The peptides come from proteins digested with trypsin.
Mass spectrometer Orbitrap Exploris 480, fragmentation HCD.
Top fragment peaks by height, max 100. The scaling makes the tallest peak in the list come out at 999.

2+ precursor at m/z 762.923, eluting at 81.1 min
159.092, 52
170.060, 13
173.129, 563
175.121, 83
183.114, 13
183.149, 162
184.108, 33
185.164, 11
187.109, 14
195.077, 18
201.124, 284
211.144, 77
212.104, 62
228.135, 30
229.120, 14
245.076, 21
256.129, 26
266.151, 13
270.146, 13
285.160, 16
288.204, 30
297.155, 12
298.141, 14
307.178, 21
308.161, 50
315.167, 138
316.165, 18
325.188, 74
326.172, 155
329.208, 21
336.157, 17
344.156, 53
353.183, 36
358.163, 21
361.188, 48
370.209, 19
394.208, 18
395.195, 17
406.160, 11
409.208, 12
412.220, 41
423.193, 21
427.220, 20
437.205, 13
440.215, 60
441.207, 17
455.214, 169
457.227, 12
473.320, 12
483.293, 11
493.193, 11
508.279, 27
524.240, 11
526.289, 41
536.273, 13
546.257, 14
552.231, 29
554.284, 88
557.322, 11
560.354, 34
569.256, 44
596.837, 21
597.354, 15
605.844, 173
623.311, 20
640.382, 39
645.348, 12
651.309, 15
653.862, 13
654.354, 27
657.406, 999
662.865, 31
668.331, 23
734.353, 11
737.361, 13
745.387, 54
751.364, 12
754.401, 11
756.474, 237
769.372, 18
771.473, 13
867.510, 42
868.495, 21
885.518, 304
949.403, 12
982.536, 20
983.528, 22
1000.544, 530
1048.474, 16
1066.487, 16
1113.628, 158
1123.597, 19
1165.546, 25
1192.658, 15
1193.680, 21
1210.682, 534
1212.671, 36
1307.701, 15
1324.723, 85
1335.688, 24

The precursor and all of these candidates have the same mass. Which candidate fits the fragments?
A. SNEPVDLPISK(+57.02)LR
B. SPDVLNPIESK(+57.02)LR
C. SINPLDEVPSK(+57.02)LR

C. Matches (b and y ions) = 4 for A, 4 for B and 18 for C.

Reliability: good, 90%
Peak assignments:
175.121 → y1
288.204 → y2
473.320 → y3
560.354 → y4
657.406 → y5
756.474 → y6
885.518 → y7
1000.544 → y8
1113.628 → y9
557.322 → y9(2+)
1210.682 → y10
605.844 → y10(2+)
1324.723 → y11
662.865 → y11(2+)
201.124 → b2
315.167 → b3
412.220 → b4
769.372 → b7
640.382 → y5-NH3
867.510 → y7-H2O
868.495 → y7-NH3
982.536 → y8-H2O
596.837 → y10-H2O(2+)
1307.701 → y11-NH3
653.862 → y11-H2O(2+)
654.354 → y11-NH3(2+)
183.114 → b2-H2O
297.155 → b3-H2O
298.141 → b3-NH3
394.208 → b4-H2O
395.195 → b4-NH3
508.279 → b5-NH3
623.311 → b6-NH3
751.364 → b7-H2O
173.129 → a2
183.149 → int(PL-CO)
184.108 → int(NP-CO)
211.144 → int(PL)
212.104 → int(NP)
228.135 → int(IN)
229.120 → int(LD)
245.076 → int(DE)
325.188 → int(INP)
326.172 → int(PLD)
358.163 → int(LDE)
370.209 → int(PSK(+57.02))
440.215 → int(NPLD)
455.214 → int(PLDE)
457.227 → int(LDEV)
483.293 → int(PSK(+57.02)L)
554.284 → int(PLDEV)